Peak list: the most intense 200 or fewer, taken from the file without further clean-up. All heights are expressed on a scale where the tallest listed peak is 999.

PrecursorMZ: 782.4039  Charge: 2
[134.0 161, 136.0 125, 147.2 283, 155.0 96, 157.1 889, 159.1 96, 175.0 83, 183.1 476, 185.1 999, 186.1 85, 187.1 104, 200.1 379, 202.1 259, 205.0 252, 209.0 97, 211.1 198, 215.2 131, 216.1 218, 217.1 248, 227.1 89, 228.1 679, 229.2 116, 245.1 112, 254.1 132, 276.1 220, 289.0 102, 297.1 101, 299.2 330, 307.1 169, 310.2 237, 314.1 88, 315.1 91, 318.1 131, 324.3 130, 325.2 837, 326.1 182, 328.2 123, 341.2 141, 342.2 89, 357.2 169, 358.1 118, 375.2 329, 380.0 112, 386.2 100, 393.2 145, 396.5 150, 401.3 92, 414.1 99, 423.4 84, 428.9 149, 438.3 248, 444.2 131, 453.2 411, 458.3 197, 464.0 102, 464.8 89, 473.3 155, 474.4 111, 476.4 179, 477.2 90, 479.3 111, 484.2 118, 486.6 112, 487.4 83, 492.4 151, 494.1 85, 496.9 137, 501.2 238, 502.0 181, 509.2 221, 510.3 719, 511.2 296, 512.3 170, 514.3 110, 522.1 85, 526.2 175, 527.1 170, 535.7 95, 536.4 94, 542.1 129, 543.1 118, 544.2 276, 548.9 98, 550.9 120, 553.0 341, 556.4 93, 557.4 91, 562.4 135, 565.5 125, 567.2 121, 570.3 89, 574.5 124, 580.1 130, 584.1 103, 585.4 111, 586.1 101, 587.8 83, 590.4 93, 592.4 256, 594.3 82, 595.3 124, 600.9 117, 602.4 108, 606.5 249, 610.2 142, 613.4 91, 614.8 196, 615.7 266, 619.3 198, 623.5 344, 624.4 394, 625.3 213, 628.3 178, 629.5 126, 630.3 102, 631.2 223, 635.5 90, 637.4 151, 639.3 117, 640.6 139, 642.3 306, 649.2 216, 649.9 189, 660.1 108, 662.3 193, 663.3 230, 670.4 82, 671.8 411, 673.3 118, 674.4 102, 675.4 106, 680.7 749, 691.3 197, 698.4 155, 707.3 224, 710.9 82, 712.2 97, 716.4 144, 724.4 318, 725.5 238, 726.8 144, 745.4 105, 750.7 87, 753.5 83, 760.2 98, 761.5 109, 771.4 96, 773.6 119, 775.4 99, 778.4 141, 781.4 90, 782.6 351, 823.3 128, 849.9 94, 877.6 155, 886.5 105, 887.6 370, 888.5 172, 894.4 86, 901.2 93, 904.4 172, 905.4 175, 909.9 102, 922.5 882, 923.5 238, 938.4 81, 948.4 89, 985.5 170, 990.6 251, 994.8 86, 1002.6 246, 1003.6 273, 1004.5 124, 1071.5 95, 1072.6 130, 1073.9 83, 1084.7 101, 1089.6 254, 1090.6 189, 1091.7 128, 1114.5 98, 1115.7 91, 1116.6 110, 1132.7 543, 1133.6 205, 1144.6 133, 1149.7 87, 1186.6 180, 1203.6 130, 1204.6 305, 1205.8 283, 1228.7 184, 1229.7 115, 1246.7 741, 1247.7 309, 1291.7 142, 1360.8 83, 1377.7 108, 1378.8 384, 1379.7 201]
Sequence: FKVTNTSGSPINLAD (0.99)
Explained intensity: 17%
Bond coverage: 12 of 14
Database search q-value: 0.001
Taxon: Ruminiclostridium cellulolyticum
Neutral mass: 1562.793 Da
Termini: one end was not made by the enzyme
Order not shown by the fragments: F1-K2, G8-S9
Matched peaks:
ion	m/z
y1	134.0
y2	205.0
y3	318.1
y6	642.3
b2	276.1
b3	375.2
b4	476.4
b5	590.4
b6	691.3
b7	778.4
b9	922.5
b10++	510.3
b11	1132.7
b12	1246.7
b3-H2O	357.2
b4-H2O	458.3
b6-H2O	673.3
b9-H2O	904.4
a5	562.4
prec-H2O++	773.6
b9 isotope	923.5
b11 isotope	1133.6
b12 isotope	1247.7

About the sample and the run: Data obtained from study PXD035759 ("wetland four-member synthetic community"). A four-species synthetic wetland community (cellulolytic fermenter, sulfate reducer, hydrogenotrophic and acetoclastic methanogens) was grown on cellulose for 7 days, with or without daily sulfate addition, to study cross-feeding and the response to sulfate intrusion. Cell pellets lysed in SDS/DTT buffer at 60 °C, TCA/acetone precipitation, filter-aided sample preparation with Trypsin/LysC digestion; 2D-LC-MS/MS, label-free, on an Orbitrap instrument. Recorded for this sample: organism: Ruminiclostridium cellulolyticum + Desulfovibrio vulgaris + Methanospirillum hungatei + Methanosaeta concilii; strain: H10 + Hildenborough + JF-1 + GP6; material: cells (quad-culture cell pellet); medium: modified VM medium with 10 g/L cellulose. The digest was prepared with trypsin. Fragmentation by HCD; spectra measured on LTQ Orbitrap Elite. Fragment m/z values are accurate only to about 0.5.